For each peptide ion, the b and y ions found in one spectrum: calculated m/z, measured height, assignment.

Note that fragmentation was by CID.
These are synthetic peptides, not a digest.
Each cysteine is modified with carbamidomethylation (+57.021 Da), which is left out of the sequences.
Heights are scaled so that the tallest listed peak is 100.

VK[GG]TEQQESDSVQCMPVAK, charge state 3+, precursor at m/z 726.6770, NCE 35
218.150 4 y2
286.656 2 b4^2+
317.218 3 y3
342.214 6 b2
350.685 1 b5^2+
353.175 3 y6^2+
414.271 79 y4
417.204 14 y7^2+
443.261 7 b3
466.738 8 y8^2+
479.235 7 b7^2+
510.254 7 y9^2+
522.751 4 b8^2+
545.312 28 y5
567.768 5 y10^2+
572.304 7 b4
580.265 20 b9^2+
611.284 10 y11^2+
623.781 29 b10^2+
673.315 52 b11^2+
675.805 9 y12^2+
700.362 25 b5
705.342 83 y6
737.344 8 b12^2+
739.834 4 y13^2+
803.864 5 y14^2+
817.360 26 b13^2+
828.421 12 b6
833.401 100 y7
868.385 6 y15^2+
882.880 89 b14^2+
918.909 12 y16^2+
931.406 8 b15^2+
932.469 25 y8
957.464 13 b7
980.941 45 b16^2+
1016.459 27 b17^2+
1019.501 10 y9
1039.978 2 y17^2+
1044.496 5 b8
1134.528 5 y10
1159.523 4 b9
1221.560 5 y11
1246.555 5 b10
1345.623 7 b11

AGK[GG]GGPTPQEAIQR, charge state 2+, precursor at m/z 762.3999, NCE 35
303.178 11 y2
371.204 30 b3
416.262 11 y3
428.225 13 b4
485.247 16 b5
487.299 20 y4
554.773 8 b11^2+
577.302 1 y11^2+
582.299 2 b6
616.341 12 y5
683.347 50 b7
698.371 32 y12^2+
726.881 11 y13^2+
744.400 9 y6
780.400 1 b8
841.453 100 y7
908.458 8 b9
942.500 5 y8
1037.501 12 b10
1039.553 40 y9
1096.575 33 y10
1108.538 9 b11
1153.596 63 y11
1221.622 14 b12
1349.681 11 b13

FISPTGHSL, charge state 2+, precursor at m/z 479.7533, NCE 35
261.160 36 b2
348.192 18 b3
349.677 11 y7^2+
406.219 1 y8^2+
413.214 4 y4
414.206 10 b8^2+
514.262 1 y5
603.314 4 b6
611.315 24 y6
698.347 100 y7
827.405 2 b8

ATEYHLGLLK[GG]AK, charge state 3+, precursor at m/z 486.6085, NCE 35
173.092 5 b2
218.150 2 y2
287.190 3 y4^2+
343.732 1 y5^2+
372.242 1 y6^2+
428.784 7 y7^2+
443.227 4 b8^2+
460.288 13 y3
497.314 3 y8^2+
499.769 3 b9^2+
573.372 8 y4
578.846 14 y9^2+
602.257 1 b5
620.838 3 b10^2+
643.367 100 y10^2+
656.356 1 b11^2+
686.456 2 y5
693.891 12 y11^2+
743.477 5 y6
856.561 1 y7
885.446 2 b8

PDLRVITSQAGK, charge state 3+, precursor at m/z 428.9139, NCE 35
147.113 2 y1
204.134 2 y2
213.087 7 b2
241.640 4 b4^2+
245.635 1 y5^2+
275.171 4 y3
291.174 7 b5^2+
296.158 2 y6^2+
347.716 13 b6^2+
398.240 5 b7^2+
402.235 1 y8^2+
403.230 3 y4
441.756 1 b8^2+
480.285 5 y9^2+
482.272 4 b4
490.262 12 y5
505.785 4 b9^2+
536.827 74 y10^2+
541.304 3 b10^2+
569.814 2 b11^2+
581.341 10 b5
591.310 25 y6
594.341 100 y11^2+
694.425 5 b6
704.394 2 y7
795.472 1 b7

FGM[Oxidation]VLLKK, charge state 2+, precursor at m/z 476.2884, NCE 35
147.113 34 y1
205.097 29 b2
251.192 3 y4^2+
275.208 38 y2
300.726 3 y5^2+
352.133 39 b3
374.243 77 y6^2+
388.292 52 y3
403.236 100 b7^2+
451.201 28 b4
501.376 75 y4
564.285 46 b5
600.444 85 y5
677.369 68 b6
747.480 36 y6
804.501 47 y7
805.464 34 b7

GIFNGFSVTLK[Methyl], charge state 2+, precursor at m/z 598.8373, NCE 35
171.113 3 b2
274.213 9 y2
318.181 17 b3
354.718 3 y6^2+
375.260 27 y3
383.229 1 y7^2+
432.224 13 b4
440.250 4 y8^2+
474.329 11 y4
489.246 14 b5
513.785 100 y9^2+
561.361 74 y5
570.327 9 y10^2+
636.314 9 b6
708.429 34 y6
723.346 4 b7
765.451 52 y7
822.414 9 b8
879.493 47 y8
923.462 6 b9
1026.562 37 y9
1036.546 6 b10

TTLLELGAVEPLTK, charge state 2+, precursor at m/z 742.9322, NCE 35
248.160 4 y2
316.187 2 b3
429.271 5 b4
458.297 89 y4
558.313 12 b5
585.342 1 y11^2+
587.340 64 y5
641.884 8 y12^2+
671.397 30 b6
686.408 46 y6
692.408 4 y13^2+
728.419 14 b7
757.445 34 y7
799.456 23 b8
814.467 100 y8
898.524 48 b9
927.551 35 y9
1027.567 68 b10
1056.594 23 y10
1169.678 9 y11
1237.704 6 b12
1282.762 3 y12
1338.751 9 b13

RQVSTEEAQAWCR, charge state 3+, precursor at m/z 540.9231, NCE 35
175.119 11 y1
261.118 2 y3^2+
285.167 2 b2
296.637 3 y4^2+
335.150 21 y2
351.182 1 b6^2+
360.666 9 y5^2+
384.235 11 b3
396.185 6 y6^2+
415.704 18 b7^2+
451.222 66 b8^2+
460.706 4 y7^2+
471.267 4 b4
515.252 65 b9^2+
521.229 100 y3
525.227 7 y8^2+
550.770 55 b10^2+
572.315 6 b5
575.751 1 y9^2+
592.266 58 y4
619.267 3 y10^2+
643.810 15 b11^2+
668.801 4 y11^2+
701.358 18 b6
720.325 31 y5
723.825 70 b12^2+
732.830 9 y12^2+
791.362 6 y6
830.400 19 b7
901.437 8 b8
920.404 2 y7
1029.496 2 b9
1100.533 1 b10

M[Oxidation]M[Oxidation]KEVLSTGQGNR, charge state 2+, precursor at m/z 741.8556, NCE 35
295.078 9 b2
346.183 11 y3
382.688 4 b6^2+
423.173 7 b3
426.204 2 b7^2+
474.242 7 y4
476.728 7 b8^2+
505.238 2 b9^2+
530.773 15 y10^2+
531.263 19 y5
552.216 15 b4
569.268 7 b10^2+
594.820 43 y11^2+
597.778 4 b11^2+
632.311 30 y6
651.284 33 b5
654.800 9 b12^2+
668.338 7 y12^2+
719.343 100 y7
764.368 31 b6
832.427 72 y8
931.496 52 y9
952.448 6 b8
1060.538 46 y10
1137.528 4 b10
1188.633 13 y11
1194.549 4 b11
1308.592 4 b12

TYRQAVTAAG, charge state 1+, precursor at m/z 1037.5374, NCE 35
421.219 38 b3
489.267 4 y6
549.278 18 b4
617.325 3 y7
620.315 20 b5
719.383 31 b6
773.426 33 y8
820.431 15 b7
891.468 44 b8
936.490 26 y9
962.505 100 b9

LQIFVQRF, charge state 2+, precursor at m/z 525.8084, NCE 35
166.086 7 y1
242.150 48 b2
322.187 10 y2
348.695 11 y5^2+
355.234 20 b3
405.237 2 y6^2+
443.269 29 b7^2+
450.246 18 y3
469.266 8 y7^2+
502.302 11 b4
549.314 19 y4
601.371 8 b5
696.383 95 y5
729.429 5 b6
809.467 100 y6
885.531 5 b7
937.525 2 y7

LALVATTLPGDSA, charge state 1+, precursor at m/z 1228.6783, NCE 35
397.281 2 b4
446.188 23 y5
468.318 5 b5
559.272 18 y6
569.366 2 b6
660.320 3 y7
670.413 25 b7
761.368 8 y8
783.497 100 b8
832.405 8 y9
931.473 3 y10
937.572 2 b10
1044.557 3 y11
1052.599 16 b11
1139.631 18 b12